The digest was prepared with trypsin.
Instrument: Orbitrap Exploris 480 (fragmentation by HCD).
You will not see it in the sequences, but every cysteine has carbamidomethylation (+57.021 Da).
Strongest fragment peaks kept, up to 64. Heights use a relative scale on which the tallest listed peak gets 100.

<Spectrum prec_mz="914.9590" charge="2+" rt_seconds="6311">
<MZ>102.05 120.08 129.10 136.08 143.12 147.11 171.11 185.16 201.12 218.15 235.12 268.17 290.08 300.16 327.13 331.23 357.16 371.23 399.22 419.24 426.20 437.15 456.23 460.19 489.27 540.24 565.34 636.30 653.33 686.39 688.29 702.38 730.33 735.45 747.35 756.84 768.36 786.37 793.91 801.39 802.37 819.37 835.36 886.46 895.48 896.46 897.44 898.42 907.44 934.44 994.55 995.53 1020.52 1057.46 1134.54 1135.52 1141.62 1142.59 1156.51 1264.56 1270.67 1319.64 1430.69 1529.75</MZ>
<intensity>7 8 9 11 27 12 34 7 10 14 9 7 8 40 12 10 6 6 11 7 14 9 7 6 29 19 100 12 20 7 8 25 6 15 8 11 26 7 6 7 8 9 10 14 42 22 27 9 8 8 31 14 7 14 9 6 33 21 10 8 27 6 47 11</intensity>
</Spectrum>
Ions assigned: 102.05 imm(E), 120.08 imm(F), 129.10 y1-18, 143.12 a2, 147.11 y1, 171.11 b2, 201.12 y2-17, 218.15 y2, 235.12 int(PH), 268.17 int(GIP), 290.08 int(CE), 300.16 b3, 331.23 y3, 371.23 a4, 399.22 b4, 419.24 int(PHLA), 437.15 int(CEF), 489.27 y9-17^2, 565.34 y5, 688.29 b6, 735.45 y7, 835.36 b7, 895.48 y8, 934.44 b8, 994.55 y9, 1141.62 y10, 1264.56 b11, 1270.67 y11, 1430.69 y12, 1529.75 y13
Match: GLEVCEFVCGIPHLAK
Estimated probability: 0.99
PTMs: only the fixed ones
Precursor error: +1.2 ppm
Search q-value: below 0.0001
Observed mass: 1827.903 Da